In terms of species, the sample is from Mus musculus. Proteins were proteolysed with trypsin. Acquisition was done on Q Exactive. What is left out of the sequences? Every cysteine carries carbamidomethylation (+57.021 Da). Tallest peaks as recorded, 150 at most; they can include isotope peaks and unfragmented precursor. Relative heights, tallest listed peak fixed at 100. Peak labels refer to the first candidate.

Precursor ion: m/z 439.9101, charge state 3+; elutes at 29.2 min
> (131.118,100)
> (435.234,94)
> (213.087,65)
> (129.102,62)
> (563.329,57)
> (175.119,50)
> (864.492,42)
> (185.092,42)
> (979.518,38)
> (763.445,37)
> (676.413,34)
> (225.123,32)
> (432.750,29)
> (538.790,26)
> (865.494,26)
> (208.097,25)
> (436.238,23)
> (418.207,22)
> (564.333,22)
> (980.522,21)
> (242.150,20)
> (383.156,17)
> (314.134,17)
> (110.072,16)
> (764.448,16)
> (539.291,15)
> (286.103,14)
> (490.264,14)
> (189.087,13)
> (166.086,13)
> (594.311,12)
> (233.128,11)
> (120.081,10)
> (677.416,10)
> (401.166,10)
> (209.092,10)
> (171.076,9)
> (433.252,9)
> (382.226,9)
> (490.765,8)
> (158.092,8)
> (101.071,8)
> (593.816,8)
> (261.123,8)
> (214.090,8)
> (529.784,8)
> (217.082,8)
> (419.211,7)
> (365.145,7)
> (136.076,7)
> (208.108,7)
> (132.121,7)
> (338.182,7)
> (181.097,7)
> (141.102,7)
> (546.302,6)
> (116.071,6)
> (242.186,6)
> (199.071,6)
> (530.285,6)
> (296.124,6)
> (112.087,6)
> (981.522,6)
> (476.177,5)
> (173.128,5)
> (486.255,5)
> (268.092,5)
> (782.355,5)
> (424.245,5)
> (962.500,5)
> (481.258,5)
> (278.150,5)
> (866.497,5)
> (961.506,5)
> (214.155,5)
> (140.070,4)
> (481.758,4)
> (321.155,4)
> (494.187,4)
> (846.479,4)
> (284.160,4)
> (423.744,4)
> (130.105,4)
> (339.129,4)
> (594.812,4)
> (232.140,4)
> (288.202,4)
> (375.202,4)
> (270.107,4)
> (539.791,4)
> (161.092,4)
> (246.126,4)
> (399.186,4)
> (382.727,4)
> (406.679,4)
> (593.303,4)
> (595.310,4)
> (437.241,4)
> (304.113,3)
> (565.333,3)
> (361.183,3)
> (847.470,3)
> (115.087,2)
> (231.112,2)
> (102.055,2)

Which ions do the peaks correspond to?
y1 (175.119); y2 (338.182); y3 (435.234); y4 (563.329); y5 (676.413); y6 (763.445); y6++ (382.226); y7 (864.492); y7++ (432.750); y8 (979.518); y8++ (490.264); y9++ (538.790); b2 (242.150); y1-NH3 (158.092); y2-NH3 (321.155); y3-NH3 (418.207); y4-NH3 (546.302); y7-H2O (846.479); y7-NH3 (847.470); y7-H2O++ (423.744); y8-H2O (961.506); y8-NH3 (962.500); y8-H2O++ (481.258); y9-H2O++ (529.784); y10-H2O++ (593.816); y10-NH3++ (594.311); b2-NH3 (225.123); a2 (214.155); internal-TS-CO (161.092); internal-TS-H2O (171.076); internal-PD-CO (185.092); internal-TS (189.087); internal-DT-H2O (199.071); internal-PD (213.087); internal-DT (217.082); internal-PY-CO (233.128); internal-IK (242.186); internal-PY (261.123); internal-DTS-H2O (286.103); internal-PDT-H2O (296.124); internal-DTS (304.113); internal-PDT (314.134); internal-PDTS (401.166); immonium Q (101.071); immonium R-NH3 (112.087); immonium Y (136.076); internal-PD isotope (214.090); y6++ isotope (382.727); y3-NH3 isotope (419.211); y7++ isotope (433.252); y3 isotope (436.238); y3 2nd isotope (437.241); y8-H2O++ isotope (481.758); y8++ isotope (490.765); y9-H2O++ isotope (530.285); y9++ isotope (539.291); y9++ 2nd isotope (539.791); y4 isotope (564.333); y4 2nd isotope (565.333); y10-NH3++ isotope (594.812); y10-NH3++ 2nd isotope (595.310); y5 isotope (677.416); y6 isotope (764.448); y7 isotope (865.494); y7 2nd isotope (866.497); y8 isotope (980.522); y8 2nd isotope (981.522)

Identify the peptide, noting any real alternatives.
  IQPDTSIKPYR: 99%